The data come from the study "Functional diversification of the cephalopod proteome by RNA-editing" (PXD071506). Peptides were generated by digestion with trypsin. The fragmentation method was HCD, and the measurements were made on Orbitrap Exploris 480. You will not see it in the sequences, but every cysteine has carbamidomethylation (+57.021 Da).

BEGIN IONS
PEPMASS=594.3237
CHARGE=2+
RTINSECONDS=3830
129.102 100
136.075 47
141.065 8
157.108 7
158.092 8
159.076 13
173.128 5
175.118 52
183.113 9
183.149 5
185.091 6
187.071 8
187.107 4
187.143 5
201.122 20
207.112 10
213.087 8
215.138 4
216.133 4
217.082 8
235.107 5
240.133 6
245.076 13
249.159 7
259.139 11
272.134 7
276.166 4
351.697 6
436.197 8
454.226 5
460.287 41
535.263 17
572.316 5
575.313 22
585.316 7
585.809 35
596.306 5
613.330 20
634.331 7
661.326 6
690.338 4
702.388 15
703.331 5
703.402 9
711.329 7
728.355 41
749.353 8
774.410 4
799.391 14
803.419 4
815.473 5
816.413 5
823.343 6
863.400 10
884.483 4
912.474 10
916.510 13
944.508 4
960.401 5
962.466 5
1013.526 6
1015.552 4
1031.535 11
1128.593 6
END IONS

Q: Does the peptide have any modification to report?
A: No reportable modification.

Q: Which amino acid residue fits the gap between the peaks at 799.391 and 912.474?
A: Spacing 113.083 -> leucine or isoleucine (L/I), residue mass 113.084.

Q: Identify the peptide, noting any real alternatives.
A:
  RDLIDDALTR [99%]

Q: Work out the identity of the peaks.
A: 157.108 = y1-H2O+, 158.092 = y1-NH3+, 159.076 = DA-CO internal, 175.118 = y1+, 187.071 = DA internal, 187.143 = LT-CO internal, 215.138 = LT internal, 259.139 = y2-NH3+, 272.134 = b2+, 276.166 = y2+, 460.287 = y4+, 575.313 = y5+, 585.316 = precursor-H2O++, 585.809 = precursor-NH3++, 596.306 = b5-NH3+, 613.330 = b5+, 690.338 = y6+, 711.329 = b6-NH3+, 728.355 = b6+, 799.391 = b7+, 803.419 = y7+, 884.483 = a8+, 912.474 = b8+, 916.510 = y8+, 1013.526 = b9+, 1031.535 = y9+

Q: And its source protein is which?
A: Vesicle-fusing ATPase (nsf, O46136, Doryteuthis pealeii), residues 233 to 242.

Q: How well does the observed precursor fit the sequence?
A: That is an error of +1.9 ppm, since the calculated m/z is 594.3226.

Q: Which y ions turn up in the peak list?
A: y1, y2, y4, y5, y6, y7, y8 and y9.

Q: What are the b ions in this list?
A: b2, b5, b6, b7, b8 and b9.